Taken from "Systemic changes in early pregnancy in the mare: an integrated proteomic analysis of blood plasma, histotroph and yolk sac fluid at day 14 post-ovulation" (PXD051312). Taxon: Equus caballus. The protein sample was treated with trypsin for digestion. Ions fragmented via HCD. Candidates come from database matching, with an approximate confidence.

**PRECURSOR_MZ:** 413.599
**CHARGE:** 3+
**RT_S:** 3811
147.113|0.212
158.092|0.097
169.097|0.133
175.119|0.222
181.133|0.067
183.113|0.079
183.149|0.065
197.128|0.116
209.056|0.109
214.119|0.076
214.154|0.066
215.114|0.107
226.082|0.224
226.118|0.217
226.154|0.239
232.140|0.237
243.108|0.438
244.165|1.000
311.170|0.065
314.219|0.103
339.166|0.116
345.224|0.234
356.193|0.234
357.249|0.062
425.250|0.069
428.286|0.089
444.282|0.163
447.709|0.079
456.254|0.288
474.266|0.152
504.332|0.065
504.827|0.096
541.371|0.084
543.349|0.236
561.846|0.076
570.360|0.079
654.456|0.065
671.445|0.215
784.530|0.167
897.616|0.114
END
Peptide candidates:
- VNQLLKVSLPK (confident, 99%)
Modified residues: none; Chemical formula: C57H103N15O15; Calculated monoisotopic mass: 1237.7758 Da; Explained intensity: 48%; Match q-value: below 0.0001; Order not fixed by the main ion series: none
Fragment assignments:
147.113 y1+
214.119 b2+
226.154 y2-H2O+
244.165 y2+
356.193 internal-NQL
357.249 y3+
428.286 internal-LKVS
444.282 y4+
504.332 y9-H2O++
504.827 y9-NH3++
543.349 y5+
561.846 y10-NH3++
570.360 y10++
671.445 y6+
784.530 y7+
897.616 y8+